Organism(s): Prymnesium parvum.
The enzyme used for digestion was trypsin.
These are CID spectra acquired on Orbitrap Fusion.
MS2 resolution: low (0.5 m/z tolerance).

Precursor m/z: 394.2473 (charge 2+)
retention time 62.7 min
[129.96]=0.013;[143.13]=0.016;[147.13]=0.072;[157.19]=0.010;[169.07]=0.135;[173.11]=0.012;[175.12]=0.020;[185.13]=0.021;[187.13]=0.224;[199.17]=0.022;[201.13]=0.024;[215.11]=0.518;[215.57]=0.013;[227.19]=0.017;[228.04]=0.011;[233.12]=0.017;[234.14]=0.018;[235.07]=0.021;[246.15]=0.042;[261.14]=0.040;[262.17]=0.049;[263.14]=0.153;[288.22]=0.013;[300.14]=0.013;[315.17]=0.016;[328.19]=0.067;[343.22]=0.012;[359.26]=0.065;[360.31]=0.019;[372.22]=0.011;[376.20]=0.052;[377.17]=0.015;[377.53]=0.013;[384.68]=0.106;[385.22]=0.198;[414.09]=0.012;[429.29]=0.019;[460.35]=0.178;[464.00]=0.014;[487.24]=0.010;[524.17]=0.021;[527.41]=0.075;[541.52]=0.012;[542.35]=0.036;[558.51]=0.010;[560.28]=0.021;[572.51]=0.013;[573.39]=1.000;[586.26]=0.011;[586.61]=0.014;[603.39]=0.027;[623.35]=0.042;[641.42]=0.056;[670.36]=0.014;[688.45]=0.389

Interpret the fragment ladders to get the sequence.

Precursor m/z 394.2473, charge 2+, neutral mass 786.480 Da.

Series: y; read from: C-terminus; start: water plus a proton (19.018):
y1 147.13: +128.11 = K/Q
y2 246.15: +99.02 = V
y3 359.26: +113.11 = L/I
y4 460.35: +101.09 = T
y5 573.39: +113.04 = L/I
y6 688.45: +115.06 = D
Final y -> MH+: 99.04 = V

Start at 1.007 (a proton) and follow the b series from the N-terminus:
b2 215.11: +214.10 = a gap, perhaps D + V, or L/I + T
b3 328.19: +113.08 = L/I
b5 542.35: +214.16 = a gap, perhaps D + V, or L/I + T
b6 641.42: +99.07 = V
Step from the last b ion to MH+ less water: 128.06 = K/Q

The match is VDLTLVK (calculated mass 786.485 Da). Caveat: nothing in these steps tells L from I or K from Q.

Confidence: near certain, 99%
Annotation: 147.13: y1, 187.13: a2, 215.11: b2, 246.15: y2, 328.19: b3, 359.26: y3, 360.31: y3 iso1, 385.22: prec-H2O²⁺, 460.35: y4, 542.35: b5, 573.39: y5, 623.35: b6-H2O, 641.42: b6, 688.45: y6